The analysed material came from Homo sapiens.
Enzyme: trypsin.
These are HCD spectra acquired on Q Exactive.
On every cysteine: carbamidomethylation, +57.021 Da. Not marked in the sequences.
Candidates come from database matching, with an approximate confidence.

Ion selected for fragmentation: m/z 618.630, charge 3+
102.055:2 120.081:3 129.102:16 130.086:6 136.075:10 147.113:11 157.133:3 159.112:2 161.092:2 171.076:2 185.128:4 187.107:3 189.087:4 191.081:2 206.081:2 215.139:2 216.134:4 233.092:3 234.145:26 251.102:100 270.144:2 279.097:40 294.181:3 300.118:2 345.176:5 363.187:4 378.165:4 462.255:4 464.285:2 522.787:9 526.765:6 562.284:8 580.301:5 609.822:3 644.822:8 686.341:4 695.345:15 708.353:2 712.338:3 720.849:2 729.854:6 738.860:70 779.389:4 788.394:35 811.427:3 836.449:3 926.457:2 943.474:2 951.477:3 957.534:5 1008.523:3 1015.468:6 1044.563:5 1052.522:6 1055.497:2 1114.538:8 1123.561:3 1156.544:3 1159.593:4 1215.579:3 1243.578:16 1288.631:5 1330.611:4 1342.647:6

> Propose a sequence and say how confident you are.
DYVSTEDSPRLEVESK [99%]

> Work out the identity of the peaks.
  147.113 y1
  234.145 y2
  363.187 y3
  462.255 y4
  957.534 y8
  1044.563 y9
  522.787 y9^2+
  1159.593 y10
  580.301 y10^2+
  1288.631 y11
  644.822 y11^2+
  695.345 y12^2+
  738.860 y13^2+
  788.394 y14^2+
  279.097 b2
  378.165 b3
  129.102 y1-H2O
  130.086 y1-NH3
  216.134 y2-H2O
  345.176 y3-H2O
  686.341 y12-H2O^2+
  729.854 y13-H2O^2+
  779.389 y14-H2O^2+
  251.102 a2
  159.112 VS-CO internal
  161.092 ST-CO internal
  171.076 ST-H2O internal
  187.107 VS internal
  189.087 ST internal
  300.118 DSP internal
  102.055 imm(E)
  136.075 imm(Y)

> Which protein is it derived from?
Myomesin-1 (MYOM1, P52179), residues 1174 to 1189.

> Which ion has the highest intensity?
The ion a2 gives the peak at m/z 251.102; it corresponds to the first 2 residues (DY), charge 1+, minus CO.